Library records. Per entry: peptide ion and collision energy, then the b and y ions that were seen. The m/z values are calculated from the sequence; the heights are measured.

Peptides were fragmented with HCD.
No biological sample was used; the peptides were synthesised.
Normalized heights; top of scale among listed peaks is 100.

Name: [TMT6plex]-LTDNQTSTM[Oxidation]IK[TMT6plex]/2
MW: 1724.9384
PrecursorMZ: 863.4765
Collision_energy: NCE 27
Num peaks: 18
343.25 49 b1
376.28 68 y1
444.30 14 b2
489.36 18 y2
559.33 100 b3
636.40 8 y3
692.35 4 y10++
737.44 7 y4
801.43 21 b5
824.47 13 y5
902.48 16 b6
925.52 11 y6
1053.58 6 y7
1090.56 7 b8
1167.62 36 y8
1237.59 7 b9
1350.68 9 b10
1383.70 13 y10

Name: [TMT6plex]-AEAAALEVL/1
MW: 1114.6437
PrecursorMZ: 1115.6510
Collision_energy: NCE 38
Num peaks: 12
231.17 1 y2
301.21 24 b1
430.25 69 b2
473.30 19 y4
501.29 71 b3
544.33 19 y5
572.32 100 b4
615.37 14 y6
643.36 94 b5
756.45 32 b6
885.49 28 b7
984.56 3 b8

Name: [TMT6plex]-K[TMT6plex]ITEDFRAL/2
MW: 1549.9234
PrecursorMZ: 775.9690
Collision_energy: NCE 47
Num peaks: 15
132.10 5 y1
203.14 7 y2
359.24 9 y3
465.80 5 b4++
506.31 100 y4
523.32 34 b5++
587.43 22 b1
596.85 2 b6++
621.34 5 y5
700.51 4 b2
801.56 3 b3
851.43 2 y7
930.60 3 b4
964.51 1 y8
1045.63 9 b5